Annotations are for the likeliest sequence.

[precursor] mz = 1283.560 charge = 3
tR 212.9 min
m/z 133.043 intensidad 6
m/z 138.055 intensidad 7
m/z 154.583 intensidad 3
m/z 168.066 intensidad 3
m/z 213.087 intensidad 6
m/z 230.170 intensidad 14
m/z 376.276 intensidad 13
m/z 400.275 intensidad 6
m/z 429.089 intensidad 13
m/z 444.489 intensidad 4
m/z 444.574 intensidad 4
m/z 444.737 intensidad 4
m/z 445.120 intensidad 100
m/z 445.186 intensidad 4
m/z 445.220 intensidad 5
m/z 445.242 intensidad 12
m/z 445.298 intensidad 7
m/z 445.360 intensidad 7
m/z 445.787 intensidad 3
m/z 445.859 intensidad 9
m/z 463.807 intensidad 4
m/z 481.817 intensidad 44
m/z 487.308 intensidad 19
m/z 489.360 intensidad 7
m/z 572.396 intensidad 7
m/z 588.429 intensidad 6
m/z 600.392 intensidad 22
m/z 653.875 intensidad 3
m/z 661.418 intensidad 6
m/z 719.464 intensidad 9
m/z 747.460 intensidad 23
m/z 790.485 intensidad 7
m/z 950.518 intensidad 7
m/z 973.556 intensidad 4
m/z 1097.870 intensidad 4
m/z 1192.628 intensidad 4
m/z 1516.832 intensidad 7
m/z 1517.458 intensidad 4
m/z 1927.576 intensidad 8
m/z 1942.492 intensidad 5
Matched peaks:
- y1 +K(+229.16), 376.276
- y2 +L, 489.360
- y3 +V, 588.429
- y5 +SD, 790.485
- y6 +C(+57.02), 950.518
- b2 +(+229.16)-GL, 400.275
- b3 +S, 487.308
- b4 +L, 600.392
- b5 +F, 747.460
- b7 +PE, 973.556
- a4, 572.396
- a5, 719.464
- int. SLFP, 445.242
- imm C(cam), 133.043
- cleaved tag, 230.170
Candidates, best first:
  (+229.16)-GLSLFPESC(+57.02)PDFC(+57.02)C(+57.02)GTC(+57.02)DDQYC(+57.02)C(+57.02)SDVLK(+229.16) - 0.90
Modified residues: a TMT 6/10/11-plex tag on the N-terminus, carbamidomethylation on C9, carbamidomethylation on C13, carbamidomethylation on C14, carbamidomethylation on C17, carbamidomethylation on C22, carbamidomethylation on C23 and a TMT 6/10/11-plex tag on K28; Calculated monoisotopic mass: 3847.6372 Da; Matched intensity: 38%; Cleavages seen: 10 of 27; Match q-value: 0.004; Source protein: Protein shisa-5 (SHISA5, Q8N114); Residues: 36-63; Organism: Homo sapiens

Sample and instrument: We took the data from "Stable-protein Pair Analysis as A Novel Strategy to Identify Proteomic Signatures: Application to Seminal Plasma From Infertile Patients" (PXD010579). The biological material was derived from Homo sapiens. Recorded for this sample: material: seminal plasma. For digestion, trypsin was used. MS/MS on LTQ Orbitrap Velos, fragmentation by HCD.